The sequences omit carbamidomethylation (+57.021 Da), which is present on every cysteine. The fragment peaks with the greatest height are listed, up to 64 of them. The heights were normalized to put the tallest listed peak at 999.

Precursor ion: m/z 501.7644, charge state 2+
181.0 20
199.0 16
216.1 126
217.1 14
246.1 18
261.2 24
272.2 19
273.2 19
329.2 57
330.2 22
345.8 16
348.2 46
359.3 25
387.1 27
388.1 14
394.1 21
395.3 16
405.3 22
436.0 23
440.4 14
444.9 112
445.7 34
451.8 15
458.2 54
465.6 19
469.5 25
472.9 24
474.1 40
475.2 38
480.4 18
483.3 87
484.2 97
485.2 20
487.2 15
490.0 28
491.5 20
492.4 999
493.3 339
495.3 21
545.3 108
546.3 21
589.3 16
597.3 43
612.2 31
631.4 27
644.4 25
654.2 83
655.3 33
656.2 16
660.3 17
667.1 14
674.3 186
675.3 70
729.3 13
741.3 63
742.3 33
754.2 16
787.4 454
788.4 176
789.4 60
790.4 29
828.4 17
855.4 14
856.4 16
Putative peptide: SQLEADIAR (99%)
Mods: none | Monoisotopic mass: 1001.5142 Da | Explained intensity: 55% | Backbone bonds with an ion: 4 of 8 | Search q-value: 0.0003 | Protein: RmlD-like substrate binding domain-containing protein (KP509_13G016100, A0A8T2TBP7) | Protein positions: 49-57 | Taxon: Ceratopteris richardii | Order taken from the database: S1-Q2, A5-D6, I7-R9
Matched peaks:
359.3,y3
545.3,y5
674.3,y6
787.4,y7
216.1,b2
329.2,b3
458.2,b4
644.4,b6
492.4,p-H2O++
546.3,y5 isotope
675.3,y6 isotope
788.4,y7 isotope

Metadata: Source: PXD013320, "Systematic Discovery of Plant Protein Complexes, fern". The sample was prepared from Ceratopteris richardii. The sample: run type: fraction series; material: frond extract; extract: native extract, size exclusion chromatography. Digestion enzyme: trypsin. The instrument was Orbitrap Fusion. The fragment scans are low resolution (about ±0.5 m/z).